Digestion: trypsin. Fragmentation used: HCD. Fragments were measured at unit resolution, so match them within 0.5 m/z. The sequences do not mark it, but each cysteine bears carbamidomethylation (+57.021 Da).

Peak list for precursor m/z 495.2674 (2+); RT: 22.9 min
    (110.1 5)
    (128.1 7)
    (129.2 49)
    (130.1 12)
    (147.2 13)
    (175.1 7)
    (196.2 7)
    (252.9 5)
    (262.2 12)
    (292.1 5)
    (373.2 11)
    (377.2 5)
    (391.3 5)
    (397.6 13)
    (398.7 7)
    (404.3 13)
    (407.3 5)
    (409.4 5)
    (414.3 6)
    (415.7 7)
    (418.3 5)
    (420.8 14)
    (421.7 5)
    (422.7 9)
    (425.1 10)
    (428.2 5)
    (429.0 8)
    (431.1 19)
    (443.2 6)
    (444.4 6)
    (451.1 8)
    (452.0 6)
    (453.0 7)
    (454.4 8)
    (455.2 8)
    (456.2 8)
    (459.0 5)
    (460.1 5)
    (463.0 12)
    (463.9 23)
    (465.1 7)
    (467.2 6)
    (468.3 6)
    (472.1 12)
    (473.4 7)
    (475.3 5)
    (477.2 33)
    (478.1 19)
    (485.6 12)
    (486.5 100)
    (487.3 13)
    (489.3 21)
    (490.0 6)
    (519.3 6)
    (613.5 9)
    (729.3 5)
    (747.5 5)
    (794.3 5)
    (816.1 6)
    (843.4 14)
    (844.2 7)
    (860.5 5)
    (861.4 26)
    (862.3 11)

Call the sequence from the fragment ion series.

The 2+ precursor at m/z 495.2674 corresponds to a neutral mass of 988.520 Da.

y ladder from the C-terminus, baseline water + proton = 19.018:
y1 147.2: +128.2 = K/Q
y2 262.2: +115.0 = D
y3 391.3: +129.1 = E
y4 519.3: +128.0 = K/Q
y6 747.5: +228.2 = a gap that could be D + L/I, or E + V, or M + P, or N + N
y7 861.4: +113.9 = N
How far from the last y ion to MH+? 128.1 = K/Q

What the steps support is (K/Q)N(228.2 Da)(K/Q)ED(K/Q); they leave the rest open.

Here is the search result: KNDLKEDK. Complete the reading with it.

- DL: calculated 228.111, observed 228.2
Total: 988.519 Da calculated, 988.520 Da from the precursor.

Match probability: 99%
Assignments:
486.5 precursor-18^2
129.2 y1-18
861.4 y7
431.1 y7^2
843.4 b7
147.2 y1
262.2 y2
373.2 y3-18
862.3 y7 iso1
454.4 b4-17
844.2 b7 iso1
519.3 y4
391.3 y3
747.5 y6